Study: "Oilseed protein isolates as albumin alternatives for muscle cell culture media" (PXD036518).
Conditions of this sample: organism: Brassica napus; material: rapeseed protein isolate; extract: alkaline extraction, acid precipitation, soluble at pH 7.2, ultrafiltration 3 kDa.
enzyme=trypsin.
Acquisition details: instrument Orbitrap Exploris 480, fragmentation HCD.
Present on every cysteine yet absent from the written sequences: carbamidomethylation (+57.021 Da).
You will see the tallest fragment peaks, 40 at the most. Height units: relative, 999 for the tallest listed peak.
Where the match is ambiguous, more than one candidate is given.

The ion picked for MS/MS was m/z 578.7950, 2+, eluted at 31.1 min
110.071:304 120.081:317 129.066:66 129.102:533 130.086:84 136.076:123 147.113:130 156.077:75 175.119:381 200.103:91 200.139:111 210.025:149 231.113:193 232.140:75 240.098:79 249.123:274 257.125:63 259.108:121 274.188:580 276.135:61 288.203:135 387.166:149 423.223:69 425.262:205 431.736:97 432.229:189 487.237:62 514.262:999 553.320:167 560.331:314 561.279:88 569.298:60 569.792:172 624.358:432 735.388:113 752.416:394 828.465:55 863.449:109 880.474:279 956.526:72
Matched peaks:
110.071 → imm. H
120.081 → imm. F
175.119 → y1
200.103 → int. QA
249.123 → a2
257.125 → int. QQ
259.108 → b2-H2O
276.135 → int. FQ
288.203 → y2
387.166 → b3-H2O
425.262 → y3
432.229 → y7-NH3^2
553.320 → y4
569.792 → prec-H2O^2
624.358 → y5
735.388 → y6-NH3
752.416 → y6
863.449 → y7-NH3
880.474 → y7
Rank 1: EFQQAQHLR
Probability: 99%
Lower-ranked matches: none close
Mods: none; Precursor mass error: -2.6 ppm; Backbone bonds with an ion: 7 of 8; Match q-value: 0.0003; Precursor neutral mass: 1155.575 Da; Order not fixed by the main ion series: E1-F2